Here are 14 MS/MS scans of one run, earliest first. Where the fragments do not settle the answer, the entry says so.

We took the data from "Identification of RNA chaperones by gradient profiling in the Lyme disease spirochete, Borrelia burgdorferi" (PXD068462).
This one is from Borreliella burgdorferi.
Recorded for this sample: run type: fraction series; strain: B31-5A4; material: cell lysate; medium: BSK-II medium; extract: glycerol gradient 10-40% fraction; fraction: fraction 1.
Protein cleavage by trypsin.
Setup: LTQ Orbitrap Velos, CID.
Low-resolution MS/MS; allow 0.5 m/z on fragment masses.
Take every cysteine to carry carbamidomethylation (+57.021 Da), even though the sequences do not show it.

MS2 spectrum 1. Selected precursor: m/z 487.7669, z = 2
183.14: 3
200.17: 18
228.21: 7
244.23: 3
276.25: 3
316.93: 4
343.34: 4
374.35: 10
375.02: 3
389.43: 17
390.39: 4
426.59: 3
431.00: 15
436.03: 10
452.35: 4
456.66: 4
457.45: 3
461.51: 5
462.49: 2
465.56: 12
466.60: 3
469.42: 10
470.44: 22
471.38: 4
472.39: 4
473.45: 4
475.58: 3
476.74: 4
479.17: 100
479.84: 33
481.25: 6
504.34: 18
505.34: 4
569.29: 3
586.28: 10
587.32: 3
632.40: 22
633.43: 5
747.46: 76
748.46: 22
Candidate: NIDKDLTR - very high
Modifications: none
Precursor mass error: -0.0 ppm
Explained intensity: 70%
Ions assigned: 200.17 (a2), 228.21 (b2), 276.25 (y2), 316.93 (y5++), 343.34 (b3), 374.35 (y6++), 389.43 (y3), 390.39 (y3 isotope), 431.00 (y7++), 479.17 (prec-H2O++), 504.34 (y4), 505.34 (y4 isotope), 569.29 (b5-NH3), 586.28 (b5), 587.32 (b5 isotope), 632.40 (y5), 633.43 (y5 isotope), 747.46 (y6), 748.46 (y6 isotope)

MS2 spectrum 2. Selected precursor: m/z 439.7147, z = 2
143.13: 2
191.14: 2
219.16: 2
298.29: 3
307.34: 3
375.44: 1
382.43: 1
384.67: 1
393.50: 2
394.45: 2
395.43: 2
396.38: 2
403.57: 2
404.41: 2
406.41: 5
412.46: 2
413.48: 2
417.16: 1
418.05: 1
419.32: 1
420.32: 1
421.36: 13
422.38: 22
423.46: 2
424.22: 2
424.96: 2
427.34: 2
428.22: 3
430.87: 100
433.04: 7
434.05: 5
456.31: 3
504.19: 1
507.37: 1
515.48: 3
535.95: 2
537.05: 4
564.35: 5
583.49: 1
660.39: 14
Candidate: SMGVEVEK - moderate
Ions assigned: 191.14 (a2), 430.87 (prec-H2O++), 660.39 (y6)

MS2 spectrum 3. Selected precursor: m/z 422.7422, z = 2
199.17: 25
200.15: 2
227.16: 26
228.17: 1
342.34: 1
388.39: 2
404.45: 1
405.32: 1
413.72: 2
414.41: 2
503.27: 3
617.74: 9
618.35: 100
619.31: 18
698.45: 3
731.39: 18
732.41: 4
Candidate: ILDDIQK - very high
Modifications: none
Precursor mass error: -0.4 ppm
Explained intensity: 92%
Ions assigned: 199.17 (a2), 227.16 (b2), 342.34 (b3), 388.39 (y3), 413.72 (prec-H2O++), 503.27 (y4), 618.35 (y5), 619.31 (y5 isotope), 698.45 (b6), 731.39 (y6), 732.41 (y6 isotope)

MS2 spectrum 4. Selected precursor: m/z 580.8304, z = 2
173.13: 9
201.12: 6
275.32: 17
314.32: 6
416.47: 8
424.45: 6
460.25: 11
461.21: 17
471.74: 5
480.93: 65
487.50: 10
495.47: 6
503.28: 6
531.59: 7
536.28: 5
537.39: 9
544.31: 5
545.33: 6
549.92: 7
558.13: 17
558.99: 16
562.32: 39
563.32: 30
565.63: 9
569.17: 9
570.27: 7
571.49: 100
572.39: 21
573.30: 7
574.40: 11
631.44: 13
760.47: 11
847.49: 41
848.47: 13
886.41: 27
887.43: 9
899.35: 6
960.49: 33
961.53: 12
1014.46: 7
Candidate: SIISEQLDKK - very high
Modifications: none
Precursor mass error: +1.2 ppm
Explained intensity: 60%
Ions assigned: 173.13 (a2), 201.12 (b2), 275.32 (y2), 314.32 (b3), 424.45 (y7++), 480.93 (y8++), 503.28 (y4), 537.39 (y9++), 571.49 (prec-H2O++), 631.44 (y5), 760.47 (y6), 847.49 (y7), 848.47 (y7 isotope), 886.41 (b8), 887.43 (b8 isotope), 960.49 (y8), 961.53 (y8 isotope), 1014.46 (b9)

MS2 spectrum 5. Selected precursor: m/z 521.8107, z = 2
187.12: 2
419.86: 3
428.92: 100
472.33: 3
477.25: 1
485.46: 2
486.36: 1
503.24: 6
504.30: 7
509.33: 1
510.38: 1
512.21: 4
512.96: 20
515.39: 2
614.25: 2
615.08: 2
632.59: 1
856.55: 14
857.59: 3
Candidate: VSPTADLIVK - low
Ions assigned: 187.12 (b2), 419.86 (y8-H2O++), 428.92 (y8++), 472.33 (y4), 512.96 (prec-H2O++), 856.55 (y8), 857.59 (y8 isotope)

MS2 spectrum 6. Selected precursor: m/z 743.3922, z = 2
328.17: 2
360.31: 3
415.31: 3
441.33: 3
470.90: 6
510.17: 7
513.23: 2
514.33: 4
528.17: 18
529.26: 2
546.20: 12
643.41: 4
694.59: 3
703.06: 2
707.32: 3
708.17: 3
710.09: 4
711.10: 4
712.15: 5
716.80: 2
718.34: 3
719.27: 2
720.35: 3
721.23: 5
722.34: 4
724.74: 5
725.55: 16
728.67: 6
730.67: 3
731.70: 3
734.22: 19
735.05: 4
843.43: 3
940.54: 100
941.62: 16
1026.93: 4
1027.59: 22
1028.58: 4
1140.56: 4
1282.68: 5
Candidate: ESELSPPSQTIIGK - high
Modifications: none
Precursor mass error: -1.6 ppm
Explained intensity: 65%
Ions assigned: 328.17 (b3-H2O), 441.33 (b4-H2O), 470.90 (y9++), 528.17 (b5-H2O), 546.20 (b5), 643.41 (b6), 734.22 (prec-H2O++), 843.43 (y8), 940.54 (y9), 941.62 (y9 isotope), 1027.59 (y10), 1282.68 (b12)

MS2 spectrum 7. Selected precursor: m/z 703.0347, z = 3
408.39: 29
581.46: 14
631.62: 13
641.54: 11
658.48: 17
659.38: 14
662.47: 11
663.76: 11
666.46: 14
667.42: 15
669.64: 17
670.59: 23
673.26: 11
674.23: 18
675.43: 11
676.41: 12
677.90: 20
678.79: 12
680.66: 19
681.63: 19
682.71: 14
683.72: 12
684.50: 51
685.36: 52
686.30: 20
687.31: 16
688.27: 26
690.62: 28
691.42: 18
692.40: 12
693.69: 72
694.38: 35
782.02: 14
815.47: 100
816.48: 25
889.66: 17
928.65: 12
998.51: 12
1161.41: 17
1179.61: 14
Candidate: EAESKTISGLYIPENAKEK - high
Modifications: none
Precursor mass error: -1.0 ppm
Explained intensity: 28%
Ions assigned: 408.39 (y7++), 581.46 (b11-H2O++), 631.62 (y11++), 782.02 (y14++), 815.47 (y7), 816.48 (y7 isotope), 889.66 (y16++), 928.65 (y8), 998.51 (b10-H2O), 1179.61 (b11)

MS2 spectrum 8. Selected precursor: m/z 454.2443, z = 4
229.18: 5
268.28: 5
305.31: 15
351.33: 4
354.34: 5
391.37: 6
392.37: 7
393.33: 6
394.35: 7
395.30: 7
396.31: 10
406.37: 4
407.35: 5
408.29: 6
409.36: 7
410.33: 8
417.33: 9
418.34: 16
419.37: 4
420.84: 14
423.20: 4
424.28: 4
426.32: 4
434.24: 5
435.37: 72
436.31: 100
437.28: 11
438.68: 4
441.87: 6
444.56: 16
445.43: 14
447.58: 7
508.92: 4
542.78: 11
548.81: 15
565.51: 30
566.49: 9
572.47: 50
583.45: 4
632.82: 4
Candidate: VAEHIVECFGGIKNIK - high
Modifications: only the fixed ones
Precursor mass error: -4.2 ppm
Explained intensity: 4%
Ions assigned: 548.81 (y14+++), 583.45 (y10++), 632.82 (y11++)

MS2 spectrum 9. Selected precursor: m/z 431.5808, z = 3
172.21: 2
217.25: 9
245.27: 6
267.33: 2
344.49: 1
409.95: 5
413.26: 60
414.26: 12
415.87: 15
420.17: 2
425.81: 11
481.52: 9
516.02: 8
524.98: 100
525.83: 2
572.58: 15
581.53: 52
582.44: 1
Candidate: MLSPIFEKLSK - high
Modifications: none
Precursor mass error: -0.3 ppm
Explained intensity: 69%
Ions assigned: 217.25 (a2 or y2-NH3), 245.27 (b2), 409.95 (b7++), 425.81 (prec-H2O+++), 481.52 (y8++), 516.02 (y9-H2O++), 524.98 (y9++), 572.58 (y10-H2O++), 581.53 (y10++)

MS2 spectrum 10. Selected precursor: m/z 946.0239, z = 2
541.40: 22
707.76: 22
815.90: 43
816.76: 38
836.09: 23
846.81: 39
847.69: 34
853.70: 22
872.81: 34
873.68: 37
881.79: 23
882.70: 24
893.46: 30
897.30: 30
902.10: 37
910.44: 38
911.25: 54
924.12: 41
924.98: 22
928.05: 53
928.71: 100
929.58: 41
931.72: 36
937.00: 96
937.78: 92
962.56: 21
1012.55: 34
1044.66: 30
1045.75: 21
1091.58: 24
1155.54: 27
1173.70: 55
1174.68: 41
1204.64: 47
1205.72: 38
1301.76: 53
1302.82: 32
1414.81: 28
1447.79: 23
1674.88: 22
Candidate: FLSELKEDEIKDLLAK - very high
Modifications: none
Precursor mass error: -0.9 ppm
Explained intensity: 44%
Ions assigned: 541.40 (y5-H2O), 707.76 (y12++), 815.90 (y14++), 872.81 (y15++), 929.58 (y8), 937.00 (prec-H2O++), 962.56 (b8), 1044.66 (y9), 1045.75 (y9 isotope), 1091.58 (b9), 1173.70 (y10), 1174.68 (y10 isotope), 1204.64 (b10), 1205.72 (b10 isotope), 1301.76 (y11), 1302.82 (y11 isotope), 1414.81 (y12), 1447.79 (b12)

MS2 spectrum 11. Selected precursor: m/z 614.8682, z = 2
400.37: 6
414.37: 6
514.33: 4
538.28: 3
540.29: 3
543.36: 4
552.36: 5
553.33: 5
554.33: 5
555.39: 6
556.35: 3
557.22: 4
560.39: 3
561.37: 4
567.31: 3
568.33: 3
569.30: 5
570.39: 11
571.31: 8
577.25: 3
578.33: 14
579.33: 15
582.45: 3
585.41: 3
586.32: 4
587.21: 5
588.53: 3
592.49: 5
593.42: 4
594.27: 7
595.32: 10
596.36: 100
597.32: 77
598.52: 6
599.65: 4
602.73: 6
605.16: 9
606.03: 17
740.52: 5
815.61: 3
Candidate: LDFLGIGVAPVK - high
Modifications: none
Precursor mass error: -0.7 ppm
Explained intensity: 10%
Ions assigned: 414.37 (y4), 570.39 (y6), 606.03 (prec-H2O++), 740.52 (y8), 815.61 (b8)

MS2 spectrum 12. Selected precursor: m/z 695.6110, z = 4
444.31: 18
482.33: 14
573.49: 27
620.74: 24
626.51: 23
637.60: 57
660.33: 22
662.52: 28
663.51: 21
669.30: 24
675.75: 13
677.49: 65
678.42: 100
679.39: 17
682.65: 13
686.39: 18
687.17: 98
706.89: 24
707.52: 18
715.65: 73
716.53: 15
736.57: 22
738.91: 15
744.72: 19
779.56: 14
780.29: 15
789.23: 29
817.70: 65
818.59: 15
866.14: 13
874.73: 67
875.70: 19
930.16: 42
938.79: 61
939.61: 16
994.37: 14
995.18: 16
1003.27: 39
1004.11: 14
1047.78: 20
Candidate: QSVAYILEQNGFGVSEAKDGLEGVLR - very high
Modifications: none
Precursor mass error: -1.4 ppm
Explained intensity: 49%
Ions assigned: 444.31 (y4), 573.49 (y5), 637.60 (y12++), 662.52 (b6), 686.39 (y6), 687.17 (y13++), 715.65 (y14++), 789.23 (y15++), 817.70 (y16++), 874.73 (y17++), 938.79 (y18++), 1003.27 (y19++), 1047.78 (b20++)

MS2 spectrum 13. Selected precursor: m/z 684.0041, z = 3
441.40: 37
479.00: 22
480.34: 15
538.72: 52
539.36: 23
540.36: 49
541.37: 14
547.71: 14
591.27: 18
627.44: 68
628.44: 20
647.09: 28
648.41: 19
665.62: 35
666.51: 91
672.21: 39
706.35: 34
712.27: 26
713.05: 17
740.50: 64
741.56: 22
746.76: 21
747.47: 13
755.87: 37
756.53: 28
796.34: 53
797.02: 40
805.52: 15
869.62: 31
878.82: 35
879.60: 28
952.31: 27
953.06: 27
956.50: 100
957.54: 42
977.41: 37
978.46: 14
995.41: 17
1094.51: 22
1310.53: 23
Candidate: ISQVDYDSSVSELSVFFK - high
Modifications: none
Precursor mass error: -1.8 ppm
Explained intensity: 66%
Ions assigned: 441.40 (y3), 479.00 (y8++), 538.72 (b10-H2O++), 540.36 (y4), 541.37 (y4 isotope), 547.71 (b10++), 591.27 (b11++), 627.44 (y5), 628.44 (y5 isotope), 647.09 (b12-H2O++), 706.35 (b6), 712.27 (b13++), 740.50 (y6), 741.56 (y6 isotope), 755.87 (b14++), 796.34 (b15-H2O++), 805.52 (b15++), 869.62 (y7), 878.82 (b16++), 952.31 (b17++), 956.50 (y8), 957.54 (y8 isotope), 995.41 (b9), 1094.51 (b10), 1310.53 (b12)

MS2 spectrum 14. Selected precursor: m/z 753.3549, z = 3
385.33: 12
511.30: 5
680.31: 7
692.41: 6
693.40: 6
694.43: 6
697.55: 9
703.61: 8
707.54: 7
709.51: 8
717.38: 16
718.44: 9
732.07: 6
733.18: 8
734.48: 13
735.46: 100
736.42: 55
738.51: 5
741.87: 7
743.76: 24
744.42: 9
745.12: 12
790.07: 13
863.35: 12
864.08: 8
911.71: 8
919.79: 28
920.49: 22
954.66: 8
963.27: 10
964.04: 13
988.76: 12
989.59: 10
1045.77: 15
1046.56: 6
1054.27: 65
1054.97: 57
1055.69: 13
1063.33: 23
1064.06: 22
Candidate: QTLIFTTEDDNNWFLSSIN - low
Ions assigned: 680.31 (y6), 790.07 (b13++), 863.35 (b14++), 919.79 (b15++), 954.66 (b16-H2O++), 1054.97 (b18-H2O++)